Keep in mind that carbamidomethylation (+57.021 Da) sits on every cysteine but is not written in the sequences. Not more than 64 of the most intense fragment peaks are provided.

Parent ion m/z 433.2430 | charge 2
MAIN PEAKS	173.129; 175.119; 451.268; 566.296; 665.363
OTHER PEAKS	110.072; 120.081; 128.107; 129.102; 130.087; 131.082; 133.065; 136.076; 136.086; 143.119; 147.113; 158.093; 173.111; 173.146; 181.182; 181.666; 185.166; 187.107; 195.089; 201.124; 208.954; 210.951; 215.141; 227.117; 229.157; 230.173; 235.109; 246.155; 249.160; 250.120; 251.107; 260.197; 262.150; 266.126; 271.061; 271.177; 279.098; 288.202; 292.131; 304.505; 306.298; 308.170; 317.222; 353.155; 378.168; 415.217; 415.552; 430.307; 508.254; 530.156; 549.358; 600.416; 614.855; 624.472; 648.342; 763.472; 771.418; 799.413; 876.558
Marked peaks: 173.129 a2; 665.363 y5; 451.268 y3; 175.119 y1; 566.296 y4; 136.076 imm. Y; 201.124 b2; 378.168 int(VDY); 271.177 y2-NH3; 648.342 y5-NH3; 288.202 y2; 158.093 y1-NH3; 279.098 int(DY); 415.217 b4
Assignment: SIVDYLR
Est. probability: 0.99
Mods: none
Error: +1.1 ppm
Cleavages seen: 5 of 6
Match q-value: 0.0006
Residues whose order the peaks leave open: S1-I2

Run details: Source organism: Mycobacterium tuberculosis H37Rv. Protease: trypsin. Recorded on Orbitrap Eclipse.